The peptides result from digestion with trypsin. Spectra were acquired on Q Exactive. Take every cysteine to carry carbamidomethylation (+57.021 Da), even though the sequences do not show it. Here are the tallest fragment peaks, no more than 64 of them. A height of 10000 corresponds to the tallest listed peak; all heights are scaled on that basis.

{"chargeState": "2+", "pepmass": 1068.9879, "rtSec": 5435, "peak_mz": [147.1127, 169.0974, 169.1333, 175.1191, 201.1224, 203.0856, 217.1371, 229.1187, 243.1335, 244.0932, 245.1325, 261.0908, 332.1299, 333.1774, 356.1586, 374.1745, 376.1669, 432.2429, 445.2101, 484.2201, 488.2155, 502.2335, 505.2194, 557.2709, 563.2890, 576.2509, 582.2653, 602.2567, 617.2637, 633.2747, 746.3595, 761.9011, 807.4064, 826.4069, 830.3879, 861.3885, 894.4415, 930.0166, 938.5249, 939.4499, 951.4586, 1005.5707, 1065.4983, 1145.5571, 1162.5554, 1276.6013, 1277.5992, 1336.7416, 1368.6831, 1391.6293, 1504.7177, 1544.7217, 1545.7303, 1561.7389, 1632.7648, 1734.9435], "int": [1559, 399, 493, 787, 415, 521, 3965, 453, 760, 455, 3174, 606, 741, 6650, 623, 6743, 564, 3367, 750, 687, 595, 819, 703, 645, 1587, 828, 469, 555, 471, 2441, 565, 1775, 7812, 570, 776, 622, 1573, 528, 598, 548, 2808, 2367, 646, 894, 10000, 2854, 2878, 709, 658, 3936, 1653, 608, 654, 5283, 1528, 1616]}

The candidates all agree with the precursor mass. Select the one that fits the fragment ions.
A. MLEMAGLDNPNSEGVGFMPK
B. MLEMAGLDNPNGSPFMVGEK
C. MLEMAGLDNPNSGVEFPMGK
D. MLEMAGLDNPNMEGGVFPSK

The answer is B.

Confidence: secure, 99%
Explained peaks: 147.1127: y1, 201.1224: internal LD-CO, 203.0856: internal MA, 217.1371: a2, 229.1187: internal LD, 243.1335: internal LE, 245.1325: b2, 261.0908: internal EM, 332.1299: internal EMA, 333.1774: y3, 356.1586: b3-H2O, 374.1745: b3, 376.1669: internal PFM, 432.2429: y4, 445.2101: internal LEMA, 505.2194: b4, 563.2890: y5, 576.2509: b5, 633.2747: b6, 746.3595: b7, 807.4064: y7, 861.3885: b8, 894.4415: y8, 951.4586: y9, 1065.4983: y10, 1162.5554: y11, 1276.6013: y12, 1277.5992: y12 iso1, 1391.6293: y13, 1504.7177: y14, 1544.7217: y15-NH3, 1545.7303: y15-NH3 iso1, 1561.7389: y15, 1632.7648: y16